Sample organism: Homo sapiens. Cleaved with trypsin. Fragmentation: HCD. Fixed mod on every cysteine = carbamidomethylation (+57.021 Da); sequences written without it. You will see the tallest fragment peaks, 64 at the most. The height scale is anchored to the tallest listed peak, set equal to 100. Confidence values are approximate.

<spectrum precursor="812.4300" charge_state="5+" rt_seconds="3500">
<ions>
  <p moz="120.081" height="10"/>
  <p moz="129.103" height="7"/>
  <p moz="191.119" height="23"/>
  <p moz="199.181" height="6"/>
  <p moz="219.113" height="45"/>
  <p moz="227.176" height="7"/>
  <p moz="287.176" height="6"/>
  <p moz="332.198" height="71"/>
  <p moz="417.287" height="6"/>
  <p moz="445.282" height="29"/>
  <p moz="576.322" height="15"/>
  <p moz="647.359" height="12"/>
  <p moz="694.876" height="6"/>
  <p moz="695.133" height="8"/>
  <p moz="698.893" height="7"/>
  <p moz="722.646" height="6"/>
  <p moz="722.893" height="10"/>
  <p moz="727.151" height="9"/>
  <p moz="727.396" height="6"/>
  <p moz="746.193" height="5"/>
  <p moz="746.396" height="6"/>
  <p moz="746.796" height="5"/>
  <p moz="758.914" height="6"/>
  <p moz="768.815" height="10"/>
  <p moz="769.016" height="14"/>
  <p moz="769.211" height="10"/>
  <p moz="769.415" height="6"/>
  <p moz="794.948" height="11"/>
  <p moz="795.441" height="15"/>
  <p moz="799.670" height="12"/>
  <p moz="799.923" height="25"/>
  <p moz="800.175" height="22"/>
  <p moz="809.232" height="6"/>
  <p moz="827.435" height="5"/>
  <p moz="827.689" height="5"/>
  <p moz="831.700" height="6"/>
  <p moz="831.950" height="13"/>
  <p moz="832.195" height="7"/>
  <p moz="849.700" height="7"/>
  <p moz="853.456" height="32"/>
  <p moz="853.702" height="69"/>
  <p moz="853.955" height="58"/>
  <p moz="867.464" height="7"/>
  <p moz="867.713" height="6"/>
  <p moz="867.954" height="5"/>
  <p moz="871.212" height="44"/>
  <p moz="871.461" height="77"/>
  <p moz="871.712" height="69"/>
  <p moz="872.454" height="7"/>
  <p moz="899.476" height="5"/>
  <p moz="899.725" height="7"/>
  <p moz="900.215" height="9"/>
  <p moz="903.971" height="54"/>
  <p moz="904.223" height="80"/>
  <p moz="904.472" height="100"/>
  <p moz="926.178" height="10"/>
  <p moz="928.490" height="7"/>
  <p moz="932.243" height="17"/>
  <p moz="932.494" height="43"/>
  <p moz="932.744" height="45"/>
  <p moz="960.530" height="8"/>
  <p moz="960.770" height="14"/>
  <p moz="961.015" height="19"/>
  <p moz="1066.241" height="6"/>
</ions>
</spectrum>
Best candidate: AFLLMASQYQQPHENDVAALLKPISEKIQ(deam)EIQTFR (20%); or AFLLMASQYQQPHENDVAALLKPISEKIQEIQ(deam)TFR (20%); or AFLLMASQYQQPHEN(deam)DVAALLKPISEKIQEIQTFR (5%)
The peaks do not settle the modification site.
Peak annotations, taking the likeliest candidate: b3 332.198, b2 219.113, b4 445.282, a2 191.119, b5 576.322, y13²⁺ 795.441, b6 647.359, F immonium 120.081, y27³⁺ 1066.241, a4 417.287, y32⁵⁺ M+1 746.396, y32⁵⁺ 746.193